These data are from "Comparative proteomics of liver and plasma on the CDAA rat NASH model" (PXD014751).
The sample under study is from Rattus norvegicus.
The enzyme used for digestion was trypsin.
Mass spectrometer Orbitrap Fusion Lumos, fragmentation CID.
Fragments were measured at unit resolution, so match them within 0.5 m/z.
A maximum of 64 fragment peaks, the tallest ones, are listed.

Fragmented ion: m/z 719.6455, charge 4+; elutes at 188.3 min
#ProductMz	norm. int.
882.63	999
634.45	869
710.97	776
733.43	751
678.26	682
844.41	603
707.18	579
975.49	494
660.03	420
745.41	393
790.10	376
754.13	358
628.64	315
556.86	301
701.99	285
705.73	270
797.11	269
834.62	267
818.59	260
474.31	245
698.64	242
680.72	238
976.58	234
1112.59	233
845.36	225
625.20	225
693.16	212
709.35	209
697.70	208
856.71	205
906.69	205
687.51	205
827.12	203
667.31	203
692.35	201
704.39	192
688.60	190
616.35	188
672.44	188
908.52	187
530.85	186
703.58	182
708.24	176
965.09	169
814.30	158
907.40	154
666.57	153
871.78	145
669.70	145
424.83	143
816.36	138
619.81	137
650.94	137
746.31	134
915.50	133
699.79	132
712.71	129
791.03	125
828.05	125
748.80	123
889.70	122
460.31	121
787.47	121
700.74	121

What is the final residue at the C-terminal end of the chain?
Arginine, R.

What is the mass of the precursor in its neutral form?
2874.553 Da, which is the difference m/z − 1.00728 multiplied by 4.

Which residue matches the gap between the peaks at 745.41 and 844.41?
Gap of 99.00 observed, consistent with residue mass 99.07 for valine (V).

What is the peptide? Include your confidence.
(+229.16)-K(+229.16)C(+57.02)TVIGGSGFLGQHMVEQLLSR [high]

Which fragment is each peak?
616.35: y5
745.41: y6
844.41: y7
975.49: y8
1112.59: y9
556.86: y9++
908.52: y17++
965.09: y18++
424.83: b3++
474.31: b4++
530.85: b5++
660.03: b9++
733.43: b10++
790.10: b11++
818.59: b12++
882.63: b13++
634.45: b14+++
678.26: b15+++
754.13: b17+++
746.31: y6 M+1
845.36: y7 M+1
976.58: y8 M+1